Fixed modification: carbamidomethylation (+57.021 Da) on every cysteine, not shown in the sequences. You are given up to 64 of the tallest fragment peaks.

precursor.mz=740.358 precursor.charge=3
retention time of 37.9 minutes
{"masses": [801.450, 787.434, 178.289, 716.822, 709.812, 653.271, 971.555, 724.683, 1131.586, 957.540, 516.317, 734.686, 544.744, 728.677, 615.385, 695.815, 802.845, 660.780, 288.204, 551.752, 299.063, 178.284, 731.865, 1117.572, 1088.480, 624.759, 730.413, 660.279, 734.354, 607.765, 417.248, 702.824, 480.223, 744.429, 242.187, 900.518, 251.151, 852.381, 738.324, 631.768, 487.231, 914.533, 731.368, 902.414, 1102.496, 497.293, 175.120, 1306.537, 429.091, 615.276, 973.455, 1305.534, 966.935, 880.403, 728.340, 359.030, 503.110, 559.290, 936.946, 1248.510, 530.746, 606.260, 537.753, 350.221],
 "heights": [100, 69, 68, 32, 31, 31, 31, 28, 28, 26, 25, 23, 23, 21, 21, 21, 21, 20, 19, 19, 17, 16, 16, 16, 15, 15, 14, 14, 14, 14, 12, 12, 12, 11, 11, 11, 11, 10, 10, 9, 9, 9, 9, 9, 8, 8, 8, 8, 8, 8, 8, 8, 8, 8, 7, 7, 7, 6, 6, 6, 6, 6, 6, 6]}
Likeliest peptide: unknown
Precursor neutral mass: 2218.052 Da

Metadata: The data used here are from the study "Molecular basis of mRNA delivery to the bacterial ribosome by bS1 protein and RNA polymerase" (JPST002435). The sample was sourced from Escherichia coli. Conditions of this sample: fraction: peptide SEC fraction 8. The digest was prepared with trypsin. Data were collected with HCD fragmentation on Orbitrap Fusion Lumos.